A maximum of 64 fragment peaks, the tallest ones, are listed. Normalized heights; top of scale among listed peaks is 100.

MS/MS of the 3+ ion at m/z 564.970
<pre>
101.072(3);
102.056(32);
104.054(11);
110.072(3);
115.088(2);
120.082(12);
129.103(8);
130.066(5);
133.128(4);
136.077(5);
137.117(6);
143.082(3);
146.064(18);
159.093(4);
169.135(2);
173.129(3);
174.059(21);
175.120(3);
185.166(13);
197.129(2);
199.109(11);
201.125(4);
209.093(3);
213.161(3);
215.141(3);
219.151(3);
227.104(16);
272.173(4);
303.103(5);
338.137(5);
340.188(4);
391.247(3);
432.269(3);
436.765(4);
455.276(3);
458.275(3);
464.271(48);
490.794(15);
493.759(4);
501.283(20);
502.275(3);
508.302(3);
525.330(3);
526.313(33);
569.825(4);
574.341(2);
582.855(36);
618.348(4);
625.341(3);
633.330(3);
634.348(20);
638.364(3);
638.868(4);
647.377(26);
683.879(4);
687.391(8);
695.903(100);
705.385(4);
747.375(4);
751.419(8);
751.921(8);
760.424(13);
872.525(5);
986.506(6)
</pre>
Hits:
1. [Acetyl]-MEPELAAQKQPRPR [0.99]
PTMs: acetylation on the N-terminus | Chemical formula: C72H121N23O22S | Calculated monoisotopic mass: 1691.8777 Da | Explained intensity: 71% | Bonds covered: 11 of 13
Annotated peaks:
ion	m/z
imm Q	101.072
imm E	102.056
imm M	104.054
internal AA-CO	115.088
internal AA	143.082
a1	146.064
b1	174.059
y1	175.120
internal EP-CO	199.109
internal EP-H2O	209.093
internal EP	227.104
y2	272.173
b2	303.103
internal PEL	340.188
y6 2+	391.247
y7 2+	455.276
y12 3+	464.271
y8 2+	490.794
y4-NH3	508.302
y4	525.330
y9 2+	526.313
y10-NH3 2+	574.341
y10 2+	582.855
y11-NH3 2+	638.868
y11 2+	647.377
y12-NH3 2+	687.391
y12 2+	695.903
y13-H2O 2+	751.419
y13-H2O 2+ iso1	751.921
y13 2+	760.424

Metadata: Species: Homo sapiens. Sample conditions: extract: whole proteome; method: triplex SILAC (light/medium/heavy), basic reversed-phase fractionation, Q Exactive; silac mix: light DMSO, medium lenalidomide 1 uM, heavy lenalidomide 10 uM; fraction: 16. Proteolysis: trypsin. These are HCD spectra.